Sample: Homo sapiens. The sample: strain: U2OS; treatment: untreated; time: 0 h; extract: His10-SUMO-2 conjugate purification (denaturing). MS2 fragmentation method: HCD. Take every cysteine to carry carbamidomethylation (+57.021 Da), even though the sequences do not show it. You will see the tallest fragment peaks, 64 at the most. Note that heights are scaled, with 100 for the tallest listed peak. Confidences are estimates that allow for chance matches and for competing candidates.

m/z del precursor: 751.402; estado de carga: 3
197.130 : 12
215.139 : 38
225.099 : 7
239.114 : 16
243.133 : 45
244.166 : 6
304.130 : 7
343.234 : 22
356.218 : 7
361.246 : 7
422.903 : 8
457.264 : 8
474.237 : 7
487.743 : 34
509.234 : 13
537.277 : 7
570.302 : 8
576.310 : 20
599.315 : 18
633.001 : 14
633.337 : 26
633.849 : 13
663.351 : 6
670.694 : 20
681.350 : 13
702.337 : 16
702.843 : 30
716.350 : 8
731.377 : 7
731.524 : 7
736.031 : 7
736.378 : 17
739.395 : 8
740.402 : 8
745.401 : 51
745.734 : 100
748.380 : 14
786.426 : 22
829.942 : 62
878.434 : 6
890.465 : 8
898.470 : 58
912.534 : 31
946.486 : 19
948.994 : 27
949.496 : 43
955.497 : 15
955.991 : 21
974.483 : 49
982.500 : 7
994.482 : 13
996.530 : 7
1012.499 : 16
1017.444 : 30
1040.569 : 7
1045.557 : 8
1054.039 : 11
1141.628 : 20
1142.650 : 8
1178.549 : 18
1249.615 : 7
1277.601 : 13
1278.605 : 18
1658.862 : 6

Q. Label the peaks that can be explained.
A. 343.23 is y3; 912.53 is y8; 1040.57 is y9; 1141.63 is y10; 786.43 is y14++; 1658.86 is y15; 829.94 is y15++; 898.47 is y16++; 948.99 is y17++; 633.00 is y17+++; 670.69 is y18+++; 243.13 is b2; 356.22 is b3; 457.26 is b4; 681.35 is b6; 1012.50 is b9; 955.50 is b17++; 996.53 is y18-H2O++; 576.31 is b5-H2O; 663.35 is b6-H2O; 994.48 is b9-H2O; 946.49 is b17-H2O++; 215.14 is a2; 745.40 is prec-H2O+++; 745.73 is prec-NH3+++; 197.13 is internal PV; 225.10 is internal HS; 239.11 is internal TH; 570.30 is internal PRTNT; 633.34 is y17+++ isotope; 949.50 is y17++ isotope; 955.99 is b17++ isotope

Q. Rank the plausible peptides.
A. ELLTHSTTEVTQPRTNTPVK [confident, 99%]